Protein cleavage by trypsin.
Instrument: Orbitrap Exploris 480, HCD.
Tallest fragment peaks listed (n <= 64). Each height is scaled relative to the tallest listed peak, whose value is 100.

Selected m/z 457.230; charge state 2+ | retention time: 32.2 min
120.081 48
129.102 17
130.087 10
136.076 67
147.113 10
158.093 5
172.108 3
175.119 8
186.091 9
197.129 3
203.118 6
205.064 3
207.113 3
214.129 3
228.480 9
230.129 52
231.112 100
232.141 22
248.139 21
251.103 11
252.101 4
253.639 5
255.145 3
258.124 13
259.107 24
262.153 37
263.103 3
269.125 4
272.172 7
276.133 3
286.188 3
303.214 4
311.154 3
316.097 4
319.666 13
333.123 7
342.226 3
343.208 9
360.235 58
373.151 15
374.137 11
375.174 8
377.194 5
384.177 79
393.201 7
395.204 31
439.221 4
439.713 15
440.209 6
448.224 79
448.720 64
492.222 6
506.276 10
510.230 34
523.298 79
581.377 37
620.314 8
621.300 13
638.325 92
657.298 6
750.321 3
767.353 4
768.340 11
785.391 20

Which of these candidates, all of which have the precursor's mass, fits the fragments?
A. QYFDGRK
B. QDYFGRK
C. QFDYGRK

C
Match counts for b and y ions: 7 for A, 7 for B and 12 for C.

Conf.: confident, 99%
Annotated peaks: immonium F at 120.081 | y(1)-H2O at 129.102 | y(1)-NH3 at 130.087 | immonium Y at 136.076 | y(1) at 147.113 | internal GR at 214.129 | a(2) at 248.139 | y(4)-NH3^2 at 253.639 | b(2)-H2O at 258.124 | b(2)-NH3 at 259.107 | y(4)^2 at 262.153 | internal FD at 263.103 | b(2) at 276.133 | y(2)-NH3 at 286.188 | y(2) at 303.214 | y(5)-NH3^2 at 311.154 | y(5)^2 at 319.666 | y(3)-H2O at 342.226 | y(3)-NH3 at 343.208 | y(3) at 360.235 | b(3)-H2O at 373.151 | b(3)-NH3 at 374.137 | b(6)-H2O^2 at 375.174 | internal YGR at 377.194 | b(6)^2 at 384.177 | y(6)^2 at 393.201 | parent-H2O^2 at 448.224 | parent-NH3^2 at 448.720 | internal DYGR at 492.222 | y(4)-NH3 at 506.276 | y(4) at 523.298 | y(5)-H2O at 620.314 | y(5)-NH3 at 621.300 | y(5) at 638.325 | b(6)-NH3 at 750.321 | b(6) at 767.353 | y(6) at 785.391